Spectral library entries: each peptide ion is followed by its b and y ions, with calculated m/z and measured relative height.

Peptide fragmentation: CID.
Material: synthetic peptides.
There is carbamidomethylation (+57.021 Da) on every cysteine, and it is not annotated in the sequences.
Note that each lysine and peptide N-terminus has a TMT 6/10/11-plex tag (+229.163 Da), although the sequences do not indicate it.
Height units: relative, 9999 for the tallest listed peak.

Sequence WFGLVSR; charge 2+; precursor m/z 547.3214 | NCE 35
x=175.119 y=1999 <y1>
x=262.151 y=800 <y2>
x=361.219 y=600 <y3>
x=416.250 y=4699 <b1>
x=474.303 y=600 <y4>
x=531.325 y=3999 <y5>
x=563.318 y=1999 <b2>
x=620.339 y=3100 <b3>
x=678.393 y=9301 <y6>
x=733.423 y=9999 <b4>
x=832.492 y=9398 <b5>
x=919.524 y=5898 <b6>

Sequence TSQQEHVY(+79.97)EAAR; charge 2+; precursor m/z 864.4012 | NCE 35
x=317.193 y=1300 <y3>
x=331.218 y=1300 <b1>
x=418.250 y=800 <b2>
x=470.738 y=500 <b6++>
x=520.272 y=500 <b7++>
x=527.721 y=300 <y8++>
x=546.308 y=1999 <b3>
x=591.751 y=500 <y9++>
x=641.787 y=1000 <b8++>
x=655.780 y=800 <y10++>
x=674.367 y=2600 <b4>
x=689.265 y=3701 <y5>
x=699.296 y=2099 <y11++>
x=706.308 y=2199 <b9++>
x=741.827 y=1999 <b10++>
x=788.334 y=4899 <y6>
x=803.410 y=9999 <b5>
x=925.393 y=5898 <y7>
x=940.469 y=3200 <b6>
x=1039.537 y=3100 <b7>
x=1054.435 y=800 <y8>
x=1182.494 y=200 <y9>
x=1282.567 y=1200 <b8>
x=1310.552 y=200 <y10>
x=1397.585 y=1500 <y11>
x=1411.609 y=800 <b9>
x=1553.683 y=1200 <b11>

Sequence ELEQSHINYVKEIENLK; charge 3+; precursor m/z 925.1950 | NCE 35
x=359.213 y=2250 <b1>
x=376.276 y=3249 <y1>
x=472.297 y=1750 <b2>
x=477.248 y=1250 <b6++>
x=487.790 y=250 <y6++>
x=489.360 y=1999 <y2>
x=533.790 y=500 <b7++>
x=590.812 y=2500 <b8++>
x=601.339 y=4499 <b3>
x=603.403 y=5000 <y3>
x=666.419 y=2500 <y7++>
x=672.343 y=2500 <b9++>
x=715.953 y=2250 <y8++>
x=721.878 y=750 <b10++>
x=729.398 y=3249 <b4>
x=732.445 y=4751 <y4>
x=797.484 y=3750 <y9++>
x=816.430 y=3501 <b5>
x=845.529 y=5248 <y5>
x=854.506 y=7499 <y10++>
x=900.506 y=6000 <b11++>
x=911.048 y=1750 <y11++>
x=953.489 y=3000 <b6>
x=965.028 y=9999 <b12++>
x=974.572 y=3750 <y6>
x=979.577 y=3501 <y12++>
x=1021.570 y=5000 <b13++>
x=1023.093 y=4751 <y13++>
x=1066.573 y=3000 <b7>
x=1086.091 y=8251 <b14++>
x=1087.123 y=6498 <y14++>
x=1143.113 y=4499 <b15++>
x=1151.644 y=3249 <y15++>
x=1180.616 y=1750 <b8>
x=1199.655 y=6747 <b16++>
x=1208.186 y=7748 <y16++>
x=1331.830 y=3249 <y7>
x=1343.679 y=750 <b9>
x=1430.898 y=1250 <y8>
x=1442.748 y=1500 <b10>
x=1593.962 y=500 <y9>
x=1708.005 y=750 <y10>

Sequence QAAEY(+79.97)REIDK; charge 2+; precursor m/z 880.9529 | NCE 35
x=358.229 y=900 <b1>
x=376.276 y=7099 <y1>
x=429.266 y=600 <b2>
x=491.303 y=400 <y2>
x=500.303 y=600 <b3>
x=566.784 y=200 <y6++>
x=579.263 y=100 <b7++>
x=604.387 y=900 <y3>
x=629.346 y=1800 <b4>
x=635.805 y=200 <b8++>
x=666.824 y=300 <y8++>
x=693.319 y=2400 <b9++>
x=702.342 y=1200 <y9++>
x=733.429 y=400 <y4>
x=872.375 y=2900 <b5>
x=889.530 y=100 <y5>
x=1028.476 y=500 <b6>
x=1132.560 y=900 <y6>
x=1157.519 y=600 <b7>
x=1261.603 y=100 <y7>
x=1270.603 y=800 <b8>
x=1332.640 y=500 <y8>
x=1385.630 y=9999 <b9>
x=1403.677 y=1200 <y9>

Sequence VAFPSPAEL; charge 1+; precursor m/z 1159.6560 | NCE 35
x=329.239 y=600 <b1>
x=400.276 y=3401 <b2>
x=429.234 y=1600 <y4>
x=516.266 y=200 <y5>
x=547.344 y=9999 <b3>
x=613.319 y=3000 <y6>
x=644.397 y=600 <b4>
x=731.429 y=4899 <b5>
x=760.388 y=2300 <y7>
x=831.425 y=800 <y8>
x=899.519 y=2300 <b7>
x=1028.561 y=8197 <b8>

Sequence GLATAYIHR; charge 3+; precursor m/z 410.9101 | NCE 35
x=156.593 y=400 <y2++>
x=175.119 y=4399 <y1>
x=213.135 y=1500 <y3++>
x=287.192 y=500 <b1>
x=294.666 y=8798 <y4++>
x=312.178 y=7597 <y2>
x=330.185 y=3798 <y5++>
x=380.709 y=2199 <y6++>
x=400.276 y=3999 <b2>
x=416.227 y=200 <y7++>
x=425.262 y=9701 <y3>
x=471.313 y=5097 <b3>
x=472.769 y=3501 <y8++>
x=528.806 y=7001 <b8++>
x=572.361 y=4399 <b4>
x=588.325 y=9999 <y4>
x=643.398 y=9101 <b5>
x=659.362 y=2300 <y5>
x=760.410 y=200 <y6>
x=806.461 y=2600 <b6>
x=919.545 y=500 <b7>

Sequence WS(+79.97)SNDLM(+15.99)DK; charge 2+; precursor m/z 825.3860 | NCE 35
x=376.276 y=9999 <y1>
x=416.250 y=1600 <b1>
x=490.750 y=300 <y6++>
x=491.303 y=1300 <y2>
x=534.266 y=100 <y7++>
x=583.248 y=1200 <b2>
x=617.765 y=200 <y8++>
x=638.338 y=1200 <y3>
x=670.280 y=900 <b3>
x=751.422 y=6098 <y4>
x=784.323 y=3300 <b4>
x=866.449 y=1500 <y5>
x=899.350 y=4199 <b5>
x=980.492 y=800 <y6>
x=1012.434 y=600 <b6>
x=1067.524 y=5497 <y7>
x=1159.469 y=1100 <b7>
x=1234.522 y=900 <y8>
x=1274.496 y=3798 <b8>

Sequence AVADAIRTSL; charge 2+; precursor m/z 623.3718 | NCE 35
x=219.134 y=100 <y2>
x=301.207 y=1300 <b1>
x=400.276 y=1100 <b2>
x=463.785 y=2300 <b7++>
x=471.313 y=600 <b3>
x=473.272 y=100 <y9++>
x=476.283 y=400 <y4>
x=514.309 y=600 <b8++>
x=557.825 y=1300 <b9++>
x=586.340 y=9999 <b4>
x=589.367 y=300 <y5>
x=657.377 y=1600 <b5>
x=660.404 y=8998 <y6>
x=770.461 y=1200 <b6>
x=775.431 y=600 <y7>
x=846.468 y=1500 <y8>
x=945.536 y=1400 <y9>